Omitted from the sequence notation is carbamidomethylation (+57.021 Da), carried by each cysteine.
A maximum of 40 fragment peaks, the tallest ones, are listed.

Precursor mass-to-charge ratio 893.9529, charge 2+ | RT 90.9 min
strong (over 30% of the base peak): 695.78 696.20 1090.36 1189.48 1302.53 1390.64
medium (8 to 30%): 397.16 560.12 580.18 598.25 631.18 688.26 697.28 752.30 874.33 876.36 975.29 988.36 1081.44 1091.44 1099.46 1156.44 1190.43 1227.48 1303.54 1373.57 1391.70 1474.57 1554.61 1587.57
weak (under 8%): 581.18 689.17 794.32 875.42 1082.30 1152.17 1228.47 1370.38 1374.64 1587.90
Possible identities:
1. AQLTAIVDTWGAYYSK [99%]
Calculated monoisotopic mass: 1785.8938 Da
Share of listed intensity explained: 67%
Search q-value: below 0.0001
Protein: BMP family ABC transporter substrate-binding protein (HLI17_25365, A0A7Y2R8X7)
Location: 247-262
Precursor neutral mass: 1785.891 Da
Stretches of unproven order: A1-Q2, Y14-K16
Annotation: y3 or b4-NH3 = 397.16, y4 = 560.12, b6-H2O = 580.18, b6 = 598.25, y5 = 631.18, y6 = 688.26, y6 iso1 = 689.17, b7 = 697.28, y7 = 874.33, y7 iso1 = 875.42, y8 = 975.29, b10-H2O = 1081.44, b10-H2O iso1 = 1082.30, y9 = 1090.36, y9 iso1 = 1091.44, b10 = 1099.46, b11 = 1156.44, y10 = 1189.48, y10 iso1 = 1190.43, b12 = 1227.48, b12 iso1 = 1228.47, y11 = 1302.53, y11 iso1 = 1303.54, y12 = 1373.57, y12 iso1 = 1374.64, b13 = 1390.64, b13 iso1 = 1391.70, y13 = 1474.57, y14 = 1587.57

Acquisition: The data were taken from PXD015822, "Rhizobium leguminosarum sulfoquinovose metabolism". Source organism: Rhizobium cf. leguminosarum. Experimental condition: material: whole cell lysate; treatment: sulfoquinovose. The enzyme used for digestion was trypsin. Tandem mass spectra were obtained on LTQ Orbitrap Elite by means of CID fragmentation. MS2 resolution: low (0.5 m/z tolerance).